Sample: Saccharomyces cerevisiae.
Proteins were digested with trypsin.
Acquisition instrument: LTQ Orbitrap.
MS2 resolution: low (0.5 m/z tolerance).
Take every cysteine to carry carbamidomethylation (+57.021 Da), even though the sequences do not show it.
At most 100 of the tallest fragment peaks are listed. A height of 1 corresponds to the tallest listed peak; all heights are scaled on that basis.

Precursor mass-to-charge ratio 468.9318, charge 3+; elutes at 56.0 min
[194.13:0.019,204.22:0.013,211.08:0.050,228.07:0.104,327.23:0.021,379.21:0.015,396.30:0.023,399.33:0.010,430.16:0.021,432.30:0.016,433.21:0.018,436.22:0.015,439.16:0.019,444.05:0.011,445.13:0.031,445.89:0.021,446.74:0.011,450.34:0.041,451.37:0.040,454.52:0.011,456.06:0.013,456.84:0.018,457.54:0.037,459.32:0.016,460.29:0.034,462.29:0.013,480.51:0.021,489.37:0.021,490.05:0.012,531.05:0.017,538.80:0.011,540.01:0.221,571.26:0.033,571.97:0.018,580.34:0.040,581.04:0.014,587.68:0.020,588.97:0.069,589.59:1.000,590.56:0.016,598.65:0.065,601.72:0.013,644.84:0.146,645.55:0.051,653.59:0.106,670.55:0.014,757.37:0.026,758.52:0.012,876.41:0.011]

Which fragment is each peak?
{"y9++": 489.37, "y10++": 540.01, "y12++": 653.59, "b2+": 228.07, "b3+": 327.23, "b11++": 598.65, "y5-H2O+": 571.26, "y11-H2O++": 580.34, "b2-NH3+": 211.08, "y12-NH3++ or y12-H2O++": 644.84}

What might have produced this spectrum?
VQVTTLSSIHEGK[Label:13C(6)] (99%)

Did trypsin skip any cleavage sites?
Zero missed sites.